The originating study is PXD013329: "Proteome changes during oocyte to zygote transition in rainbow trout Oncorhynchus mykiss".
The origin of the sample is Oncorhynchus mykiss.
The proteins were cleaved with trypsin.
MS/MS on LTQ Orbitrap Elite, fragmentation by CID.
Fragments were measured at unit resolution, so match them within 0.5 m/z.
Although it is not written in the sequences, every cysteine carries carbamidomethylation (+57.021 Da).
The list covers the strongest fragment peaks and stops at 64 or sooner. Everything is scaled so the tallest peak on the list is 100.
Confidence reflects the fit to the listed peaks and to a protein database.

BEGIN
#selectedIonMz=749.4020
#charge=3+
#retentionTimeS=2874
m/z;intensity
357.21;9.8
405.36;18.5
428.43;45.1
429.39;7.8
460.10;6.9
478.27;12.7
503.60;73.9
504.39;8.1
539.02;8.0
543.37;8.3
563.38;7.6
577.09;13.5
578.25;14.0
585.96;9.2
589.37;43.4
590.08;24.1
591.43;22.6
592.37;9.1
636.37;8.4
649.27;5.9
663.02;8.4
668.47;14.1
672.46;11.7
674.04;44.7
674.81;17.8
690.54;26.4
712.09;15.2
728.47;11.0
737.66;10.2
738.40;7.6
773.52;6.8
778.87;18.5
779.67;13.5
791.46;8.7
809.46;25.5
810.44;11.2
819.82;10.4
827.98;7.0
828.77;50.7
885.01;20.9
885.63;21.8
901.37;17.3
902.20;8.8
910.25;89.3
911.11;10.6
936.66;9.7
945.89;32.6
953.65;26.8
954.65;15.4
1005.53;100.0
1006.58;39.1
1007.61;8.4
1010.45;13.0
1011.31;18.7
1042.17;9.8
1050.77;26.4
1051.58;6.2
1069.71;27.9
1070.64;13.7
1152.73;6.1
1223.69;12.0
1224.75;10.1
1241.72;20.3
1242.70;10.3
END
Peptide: ILNHLVTYN(+0.98)TAPVHEDAPLK
Estimated confidence: firm, 98%
Modifications: deamidation on N9
Formula: C102H160N26O31
Calculated monoisotopic mass: 2245.1743 Da
Bonds covered: 16 of 19
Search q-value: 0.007
Measured neutral mass: 2245.184 Da
Residues whose order the peaks leave open: Y8-N9, P12-V13, P18-L19
Identified fragments: 1005.53 = y9, 910.25 = b16 2+, 503.60 = y9 2+, 828.77 = y15 2+, 428.43 = y4, 674.04 = y18 3+, 589.37 = y11 2+, 1006.58 = y9 iso1, 945.89 = b17 2+, 1069.71 = b9, 953.65 = y17 2+, 690.54 = b6, 1050.77 = b19 2+, 809.46 = y7, 591.43 = b5, 885.01 = y16 2+, 1241.72 = b11, 405.36 = y7 2+, 712.09 = y19 3+, 1070.64 = b9 iso1, 577.09 = b10-H2O 2+, 1010.45 = y18 2+, 478.27 = b4, 1223.69 = b11-H2O, 672.46 = y6, 810.44 = y7 iso1, 728.47 = y13 2+, 1242.70 = b11 iso1, 1224.75 = b11-H2O iso1, 357.21 = y3, 936.66 = b17-H2O 2+ or b8-H2O, 585.96 = b10 2+, 592.37 = b5 iso1, 791.46 = b7 or y7-H2O, 636.37 = y17 3+, 543.37 = y5, 539.02 = y10 2+, 429.39 = y4 iso1, 773.52 = b7-H2O, 1152.73 = b10-H2O